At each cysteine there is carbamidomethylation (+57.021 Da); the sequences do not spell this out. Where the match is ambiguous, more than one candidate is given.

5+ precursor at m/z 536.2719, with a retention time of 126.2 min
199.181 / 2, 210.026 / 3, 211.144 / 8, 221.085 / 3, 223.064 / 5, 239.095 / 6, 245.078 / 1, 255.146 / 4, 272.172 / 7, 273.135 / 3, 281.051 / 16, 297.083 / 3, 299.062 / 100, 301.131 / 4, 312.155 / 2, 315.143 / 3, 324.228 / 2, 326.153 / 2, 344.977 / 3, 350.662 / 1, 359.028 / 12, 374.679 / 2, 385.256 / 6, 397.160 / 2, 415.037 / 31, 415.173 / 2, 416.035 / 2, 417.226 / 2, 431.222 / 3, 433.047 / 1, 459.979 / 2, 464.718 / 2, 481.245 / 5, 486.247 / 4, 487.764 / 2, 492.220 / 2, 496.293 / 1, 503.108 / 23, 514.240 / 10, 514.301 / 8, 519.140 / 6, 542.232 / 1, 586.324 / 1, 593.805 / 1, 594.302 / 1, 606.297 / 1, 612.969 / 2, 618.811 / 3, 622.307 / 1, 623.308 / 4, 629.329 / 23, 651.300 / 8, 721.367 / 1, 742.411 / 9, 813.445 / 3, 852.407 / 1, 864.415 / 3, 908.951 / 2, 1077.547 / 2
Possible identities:
1) HYNVHPLIFDDRGYHALDELPR (confident, 99%)
Modifications: none | Molecular formula: C122H177N35O34 | Error: +1.3 ppm | Share of listed intensity explained: 34% | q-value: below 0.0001 | Species: Leishmania tarentolae
Peak assignments: 272.172 = y2 | 385.256 = y3 | 514.301 = y4 | 629.329 = y5 | 742.411 = y6 | 813.445 = y7 | 721.367 = y12 2+ | 481.245 = y12 3+ | 852.407 = y14 2+ | 908.951 = y15 2+ | 606.297 = y15 3+ | 301.131 = b2 | 415.173 = b3 | 514.240 = b4 | 651.300 = b5 | 326.153 = b5 2+ | 374.679 = b6 2+ | 431.222 = b7 2+ | 487.764 = b8 2+ | 618.811 = b10 2+ | 864.415 = b14 2+ | 622.307 = b15 3+ | 255.146 = y2-NH3 | 496.293 = y4-H2O | 397.160 = b3-H2O | 273.135 = a2 | 486.247 = a4 | 623.308 = a5 | 324.228 = int. PLI | 492.220 = int. DRGY | 586.324 = int. PLIFD

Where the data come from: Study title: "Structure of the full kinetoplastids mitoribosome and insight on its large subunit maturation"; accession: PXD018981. The study's record names Leishmania tarentolae and Trypanosoma cruzi cruzi. The enzyme used for digestion was trypsin. Instrument used: Q Exactive. Fragmentation used: HCD.